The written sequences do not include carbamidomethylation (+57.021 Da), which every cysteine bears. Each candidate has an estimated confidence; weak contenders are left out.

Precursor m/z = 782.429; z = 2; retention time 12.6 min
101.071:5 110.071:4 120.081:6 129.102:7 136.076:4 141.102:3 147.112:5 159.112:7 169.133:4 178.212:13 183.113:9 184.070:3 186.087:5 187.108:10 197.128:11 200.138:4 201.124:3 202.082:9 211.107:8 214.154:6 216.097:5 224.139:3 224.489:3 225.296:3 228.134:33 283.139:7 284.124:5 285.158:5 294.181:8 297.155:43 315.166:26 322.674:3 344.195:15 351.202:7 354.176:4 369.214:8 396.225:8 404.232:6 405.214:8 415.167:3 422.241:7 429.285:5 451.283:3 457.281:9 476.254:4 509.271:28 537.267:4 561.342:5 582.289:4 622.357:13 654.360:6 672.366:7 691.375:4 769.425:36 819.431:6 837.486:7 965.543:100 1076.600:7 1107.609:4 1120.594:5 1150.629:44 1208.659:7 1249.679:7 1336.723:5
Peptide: LNSVGQPVFLSQFK - very strong, 99%
Mods: none | Elemental formula: C73H114N18O20 | Monoisotopic mass: 1562.8457 Da | Bond coverage: 10 of 13 | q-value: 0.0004 | Precursor neutral mass: 1562.843 Da
Peaks accounted for: imm(Q) 101.071; imm(F) 120.081; y1-18 129.102; y1 147.112; int(SV-28) 159.112; int(PV-28) 169.133; int(LS-18) 183.113; int(NS-18) 184.070; int(GQ) 186.087; int(SV) 187.108; int(PV) 197.128; a2 200.138; int(LS) 201.124; int(NS) 202.082; b2-17 211.107; int(SQ) 216.097; b2 228.134; int(GQP) 283.139; y2 294.181; b3-18 297.155; b3 315.166; int(PVF) 344.195; b4-18 396.225; y3-18 404.232; y3-17 405.214; y3 422.241; int(PVFL) 457.281; int(FLSQ) 476.254; y4 509.271; b6-17 582.289; y5 622.357; y6 769.425; y8 965.543; y10 1150.629; y11 1249.679; y12 1336.723

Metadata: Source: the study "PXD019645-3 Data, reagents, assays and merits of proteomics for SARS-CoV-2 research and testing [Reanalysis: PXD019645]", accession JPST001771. Conditions of this sample: material: cells. The protease here was trypsin. Instrument | Orbitrap Fusion Lumos.